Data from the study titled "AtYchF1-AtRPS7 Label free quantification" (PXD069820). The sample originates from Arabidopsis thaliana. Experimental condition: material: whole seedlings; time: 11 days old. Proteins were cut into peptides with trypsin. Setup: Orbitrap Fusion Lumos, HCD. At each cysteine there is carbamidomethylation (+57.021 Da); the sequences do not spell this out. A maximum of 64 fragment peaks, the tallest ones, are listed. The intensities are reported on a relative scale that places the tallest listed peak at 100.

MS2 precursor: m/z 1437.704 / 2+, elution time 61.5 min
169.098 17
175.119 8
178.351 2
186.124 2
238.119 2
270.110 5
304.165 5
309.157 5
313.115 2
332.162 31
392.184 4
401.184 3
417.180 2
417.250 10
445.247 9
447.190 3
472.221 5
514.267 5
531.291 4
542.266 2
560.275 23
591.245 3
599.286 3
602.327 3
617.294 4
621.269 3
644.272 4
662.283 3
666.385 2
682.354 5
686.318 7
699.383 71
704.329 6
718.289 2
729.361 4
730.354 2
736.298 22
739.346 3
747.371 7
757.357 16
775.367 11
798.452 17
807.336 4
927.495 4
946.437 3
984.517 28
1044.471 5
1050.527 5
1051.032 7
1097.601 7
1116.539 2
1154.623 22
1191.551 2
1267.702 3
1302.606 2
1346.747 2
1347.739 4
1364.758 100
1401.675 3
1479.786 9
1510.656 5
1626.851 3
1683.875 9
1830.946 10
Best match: PAYLDGSAPGDFGFDPLGLGEVPANLER (near certain)
PTMs: none | Molecular formula: C130H192N32O42 | Calculated monoisotopic mass: 2873.3872 Da | Share of listed intensity explained: 85% | Bond coverage: 24 of 27 | Residues whose order the peaks leave open: P1-A2, P9-D11
Peak annotations: 169.098 = b2; 175.119 = y1; 270.110 = internal PGD; 304.165 = y2; 332.162 = b3; 392.184 = internal YLD; 417.180 = internal PGDF; 417.250 = y3; 445.247 = b4; 514.267 = y4-NH3; 531.291 = y4; 542.266 = b5-H2O; 560.275 = b5; 599.286 = b6-H2O; 602.327 = y5; 617.294 = b6; 621.269 = internal PGDFGF; 682.354 = y6-NH3; 686.318 = b7-H2O; 699.383 = y6; 704.329 = b7; 747.371 = a8; 757.357 = b8-H2O; 775.367 = b8; 798.452 = y7; 927.495 = y8; 984.517 = y9; 1044.471 = b11; 1050.527 = y20²⁺; 1051.032 = y20²⁺ M+1; 1097.601 = y10; 1154.623 = y11; 1267.702 = y12; 1346.747 = y13-H2O; 1347.739 = y13-NH3; 1364.758 = y13; 1479.786 = y14; 1510.656 = b15; 1626.851 = y15; 1683.875 = y16; 1830.946 = y17